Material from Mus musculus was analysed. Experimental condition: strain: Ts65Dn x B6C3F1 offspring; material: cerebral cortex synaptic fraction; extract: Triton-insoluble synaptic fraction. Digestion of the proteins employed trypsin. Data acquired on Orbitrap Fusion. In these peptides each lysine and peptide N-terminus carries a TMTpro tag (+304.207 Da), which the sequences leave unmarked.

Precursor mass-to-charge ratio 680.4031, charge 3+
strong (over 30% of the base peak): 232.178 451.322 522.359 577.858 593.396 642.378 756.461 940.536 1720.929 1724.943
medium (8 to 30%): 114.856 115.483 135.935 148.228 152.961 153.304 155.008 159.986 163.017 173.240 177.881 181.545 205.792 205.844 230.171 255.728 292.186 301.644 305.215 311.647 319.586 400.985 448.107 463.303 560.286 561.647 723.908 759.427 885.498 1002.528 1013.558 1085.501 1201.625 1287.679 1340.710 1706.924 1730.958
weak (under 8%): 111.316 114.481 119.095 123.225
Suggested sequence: KTSTQEYAAK (secure)
Chemical formula: C72[13C]21H154N16[15N]6O27
Monoisotopic mass: 2038.1880 Da
Source protein: Calcium/calmodulin-dependent protein kinase type II subunit gamma (Camk2g, Q923T9)
Residues: 34-43
Protein's organism: Mus musculus
Observed mass: 2038.187 Da
Stretches of unproven order: K1-S3
Peak identities:
* 642.378 = b6^2
* 451.322 = y1
* 522.359 = y2
* 577.858 = b5^2
* 756.461 = y4
* 593.396 = y3
* 305.215 = whole tag
* 723.908 = b7^2
* 885.498 = y5
* 759.427 = b8^2
* 1013.558 = y6
* 463.303 = b3^2